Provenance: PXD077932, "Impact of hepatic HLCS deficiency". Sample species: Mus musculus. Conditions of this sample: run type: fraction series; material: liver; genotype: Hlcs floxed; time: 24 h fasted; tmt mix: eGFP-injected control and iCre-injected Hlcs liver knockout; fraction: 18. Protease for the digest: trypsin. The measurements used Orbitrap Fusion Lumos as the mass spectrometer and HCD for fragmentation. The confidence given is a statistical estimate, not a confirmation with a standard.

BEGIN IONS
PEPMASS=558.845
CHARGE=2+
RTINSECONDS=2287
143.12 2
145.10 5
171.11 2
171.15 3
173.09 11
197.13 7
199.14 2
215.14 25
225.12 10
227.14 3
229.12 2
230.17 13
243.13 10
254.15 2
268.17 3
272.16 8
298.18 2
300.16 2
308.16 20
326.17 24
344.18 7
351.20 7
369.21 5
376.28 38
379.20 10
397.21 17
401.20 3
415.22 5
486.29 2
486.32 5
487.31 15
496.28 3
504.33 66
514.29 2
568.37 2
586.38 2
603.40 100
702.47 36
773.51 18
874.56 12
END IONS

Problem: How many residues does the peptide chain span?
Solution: The peptide is 8 residues long.

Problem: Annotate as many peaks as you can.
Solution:
ion	m/z
y1+	376.28
y2+	504.33
y3+	603.40
y4+	702.47
y5+	773.51
y6+	874.56
b2+	243.13
b3+	344.18
b4+	415.22
b5+	514.29
y2-H2O+	486.32
y2-NH3+	487.31
y3-NH3+	586.38
b2-H2O+	225.12
b3-H2O+	326.17
b4-H2O+	397.21
b5-H2O+	496.28
a2+	215.14
a5+	486.29
internal AV-CO	143.12
internal TA-CO	145.10
internal AV	171.11
internal VV-CO	171.15
internal TA	173.09
internal VV	199.14
internal TAV-H2O	254.15
internal TAV	272.16
intact tag	230.17

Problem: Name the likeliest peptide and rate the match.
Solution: ELTAVVQK[+229.1629] (firm, 99%)

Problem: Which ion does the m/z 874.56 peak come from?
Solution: What appears at m/z 874.56 is y6+, namely the last 6 residues (TAVVQK), charge 1+.

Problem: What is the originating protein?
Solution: Small ribosomal subunit protein uS3 (Rps3, P62908), residues 68 to 75.

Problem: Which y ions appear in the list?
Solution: y1, y2, y3, y4, y5 and y6.

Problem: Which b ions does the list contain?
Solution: b2, b3, b4 and b5.